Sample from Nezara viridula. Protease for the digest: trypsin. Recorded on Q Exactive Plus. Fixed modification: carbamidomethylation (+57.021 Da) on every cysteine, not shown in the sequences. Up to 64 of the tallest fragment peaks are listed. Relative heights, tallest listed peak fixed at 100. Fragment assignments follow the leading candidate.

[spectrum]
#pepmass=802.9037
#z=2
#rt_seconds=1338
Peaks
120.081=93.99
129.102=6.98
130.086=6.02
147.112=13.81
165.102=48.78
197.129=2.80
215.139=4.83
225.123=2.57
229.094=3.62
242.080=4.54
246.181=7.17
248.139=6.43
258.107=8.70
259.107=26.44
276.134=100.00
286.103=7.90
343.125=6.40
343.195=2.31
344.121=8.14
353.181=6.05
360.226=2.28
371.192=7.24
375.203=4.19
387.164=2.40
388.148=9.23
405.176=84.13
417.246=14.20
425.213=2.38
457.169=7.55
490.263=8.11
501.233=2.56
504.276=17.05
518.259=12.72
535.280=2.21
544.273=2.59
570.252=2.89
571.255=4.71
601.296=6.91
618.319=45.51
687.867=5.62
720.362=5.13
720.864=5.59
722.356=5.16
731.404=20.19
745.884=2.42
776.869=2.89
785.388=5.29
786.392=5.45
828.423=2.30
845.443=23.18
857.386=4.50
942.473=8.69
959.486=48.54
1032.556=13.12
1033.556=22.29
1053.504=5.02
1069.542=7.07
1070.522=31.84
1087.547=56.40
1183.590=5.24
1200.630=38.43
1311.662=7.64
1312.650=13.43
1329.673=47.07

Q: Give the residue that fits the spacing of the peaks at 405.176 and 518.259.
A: gap=113.083; residue=leucine or isoleucine (L/I); residue mass=113.084

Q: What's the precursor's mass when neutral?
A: With 1.00728 as the proton mass, (m/z − 1.00728) × 2 = 1603.793 Da.

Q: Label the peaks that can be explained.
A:
imm F	120.081
y1-H2O	129.102
y1-NH3	130.086
y1	147.112
internal NN	229.094
y2	246.181
a2	248.139
internal QE	258.107
b2-NH3	259.107
b2	276.134
y3-NH3	343.195
internal QEI-H2O	353.181
y3	360.226
internal QEI	371.192
b3-H2O	387.164
b3-NH3	388.148
b3	405.176
y4	417.246
a4	490.263
b4-NH3	501.233
y5	504.276
b4	518.259
y10 2+	544.273
y6-NH3	601.296
y6	618.319
y13-H2O 2+	720.362
y13-H2O 2+ M+1	720.864
y7	731.404
y8-NH3	828.423
y8	845.443
y9	959.486
y10-H2O	1069.542
y10-NH3	1070.522
y10	1087.547
y11	1200.630
y12-H2O	1311.662
y12-NH3	1312.650
y12	1329.673

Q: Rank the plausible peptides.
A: FQEIQNNINSGNVK [very strong, 99%]

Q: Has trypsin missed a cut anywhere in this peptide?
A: No site was missed.

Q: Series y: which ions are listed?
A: y1, y2, y3, y4, y5, y6, y7, y8, y9, y10, y11 and y12.